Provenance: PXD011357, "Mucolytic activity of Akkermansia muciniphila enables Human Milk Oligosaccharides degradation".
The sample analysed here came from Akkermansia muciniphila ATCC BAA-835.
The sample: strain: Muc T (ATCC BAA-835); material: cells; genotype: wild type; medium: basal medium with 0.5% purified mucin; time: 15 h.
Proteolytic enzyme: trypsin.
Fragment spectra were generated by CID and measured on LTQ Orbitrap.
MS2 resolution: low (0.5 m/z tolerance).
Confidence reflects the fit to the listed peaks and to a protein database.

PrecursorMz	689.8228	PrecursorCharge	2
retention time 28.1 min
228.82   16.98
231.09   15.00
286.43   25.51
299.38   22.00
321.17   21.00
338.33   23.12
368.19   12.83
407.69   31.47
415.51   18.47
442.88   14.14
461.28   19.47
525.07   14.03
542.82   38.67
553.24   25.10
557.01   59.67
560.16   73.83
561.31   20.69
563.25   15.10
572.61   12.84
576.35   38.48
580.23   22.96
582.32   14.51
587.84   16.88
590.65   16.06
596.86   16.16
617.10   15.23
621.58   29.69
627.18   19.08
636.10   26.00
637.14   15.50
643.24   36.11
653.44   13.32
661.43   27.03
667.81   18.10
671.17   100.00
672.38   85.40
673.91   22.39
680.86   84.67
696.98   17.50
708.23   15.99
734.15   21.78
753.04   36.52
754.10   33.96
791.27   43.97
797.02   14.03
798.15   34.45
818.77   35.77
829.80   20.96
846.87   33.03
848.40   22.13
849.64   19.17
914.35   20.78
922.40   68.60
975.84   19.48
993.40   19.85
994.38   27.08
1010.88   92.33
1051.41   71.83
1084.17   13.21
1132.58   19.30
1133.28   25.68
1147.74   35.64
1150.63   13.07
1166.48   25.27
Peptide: DLVEMGDC(+57.02)VNVK
Confidence: 99%
Elemental formula: C56H95N15O21S2
Explained intensity: 18%
Bond coverage: 6 of 11
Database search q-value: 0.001
Protein: Peptidase M42 family protein (Amuc_0867, B2UQG5)
Species: Akkermansia muciniphila
Residues the ladder does not order: D1-L2, D7-N10, V11-K12
Explained peaks:
627.18: b6-18
680.86: p-18(2+)
734.15: y6
791.27: y7
922.40: y8
1051.41: y9
1133.28: b10
1150.63: y10